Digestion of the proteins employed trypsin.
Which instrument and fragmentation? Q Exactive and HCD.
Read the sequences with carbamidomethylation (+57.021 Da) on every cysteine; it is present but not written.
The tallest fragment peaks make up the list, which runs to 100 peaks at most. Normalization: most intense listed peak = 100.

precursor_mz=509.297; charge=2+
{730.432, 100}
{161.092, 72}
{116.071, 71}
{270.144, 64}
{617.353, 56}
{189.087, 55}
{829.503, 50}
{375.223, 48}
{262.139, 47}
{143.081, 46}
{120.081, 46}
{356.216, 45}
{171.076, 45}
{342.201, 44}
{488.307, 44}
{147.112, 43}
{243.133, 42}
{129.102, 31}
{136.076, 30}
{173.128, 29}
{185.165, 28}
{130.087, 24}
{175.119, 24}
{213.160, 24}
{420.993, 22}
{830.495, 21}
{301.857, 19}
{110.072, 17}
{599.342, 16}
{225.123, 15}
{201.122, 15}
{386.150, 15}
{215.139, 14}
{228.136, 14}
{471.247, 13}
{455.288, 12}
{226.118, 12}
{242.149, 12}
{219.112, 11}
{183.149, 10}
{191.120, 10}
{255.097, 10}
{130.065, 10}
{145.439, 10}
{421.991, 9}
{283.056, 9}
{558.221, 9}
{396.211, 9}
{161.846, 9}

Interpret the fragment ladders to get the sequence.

The precursor ion at m/z 509.297 carries charge 2+, so its neutral mass is 1016.579 Da.

Here is the y series, read from the C-terminus and starting from water plus a proton (19.018):
y1 147.112: +128.094 = K
y2 262.139: +115.027 = D
y3 375.223: +113.084 = L/I
y4 488.307: +113.084 = L/I
y5 617.353: +129.046 = E
y6 730.432: +113.079 = L/I
y7 829.503: +99.071 = V
From: last y ion; to: whole peptide (MH+); difference: 188.08 = perhaps S + T (order unknown)

Putting the steps together: [188.08]VLELLDK. This is not a full sequence. L stands for leucine or isoleucine, which have the same mass.

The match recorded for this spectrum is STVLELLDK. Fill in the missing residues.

ST accounts for the 188.08 gap (calc. 188.080).
Total: 1016.575 Da calculated, 1016.579 Da from the precursor.

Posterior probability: 99%
Fragment ions: {"y1": 147.112, "y2": 262.139, "y3": 375.223, "y4": 488.307, "y5": 617.353, "y6": 730.432, "y7": 829.503, "b2": 189.087, "y1-H2O": 129.102, "y1-NH3": 130.087, "y5-H2O": 599.342, "b2-H2O": 171.076, "b3-H2O": 270.144, "a2": 161.092, "int(TV-CO)": 173.128, "int(VL-CO)": 185.165, "int(TV)": 201.122, "int(VL)": 213.160, "int(LE-CO)": 215.139, "int(LE-H2O)": 225.123, "int(LE)": 243.133, "int(VLE)": 342.201, "int(LEL)": 356.216, "int(VLEL)": 455.288, "int(ELLD)": 471.247}